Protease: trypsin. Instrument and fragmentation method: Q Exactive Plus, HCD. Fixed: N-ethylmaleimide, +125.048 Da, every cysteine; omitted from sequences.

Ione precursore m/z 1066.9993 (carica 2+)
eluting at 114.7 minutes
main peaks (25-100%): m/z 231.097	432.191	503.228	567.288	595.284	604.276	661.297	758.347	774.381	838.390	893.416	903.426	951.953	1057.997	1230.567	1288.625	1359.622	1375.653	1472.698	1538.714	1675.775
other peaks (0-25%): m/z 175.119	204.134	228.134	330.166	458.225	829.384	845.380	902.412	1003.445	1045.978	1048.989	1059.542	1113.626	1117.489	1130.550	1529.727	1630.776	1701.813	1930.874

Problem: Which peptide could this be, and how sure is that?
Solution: TEVQHYSGTNIELGTACGK
Confidence: 99%

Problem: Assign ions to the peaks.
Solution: 204.134 is y2, 228.134 is internal VQ, 231.097 is b2, 330.166 is b3, 432.191 is y3, 458.225 is b4, 503.228 is y4, 567.288 is a5, 595.284 is b5, 604.276 is y5, 661.297 is y6, 758.347 is b6, 774.381 is y7, 829.384 is y15-H2O++, 838.390 is y15++, 845.380 is b7, 893.416 is y16-H2O++, 903.426 is y8, 951.953 is y17++, 1003.445 is b9, 1057.997 is prec-H2O++, 1117.489 is b10, 1130.550 is y10, 1230.567 is b11, 1288.625 is y12, 1359.622 is b12, 1375.653 is y13, 1472.698 is b13, 1529.727 is b14, 1538.714 is y14, 1630.776 is b15, 1675.775 is y15, 1701.813 is b16

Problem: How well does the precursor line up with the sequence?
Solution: The expected m/z is 1066.9995, making the error -0.2 ppm.

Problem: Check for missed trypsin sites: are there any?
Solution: None were missed.

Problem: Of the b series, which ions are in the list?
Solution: b2, b3, b4, b5, b6, b7, b9, b10, b11, b12, b13, b14, b15 and b16.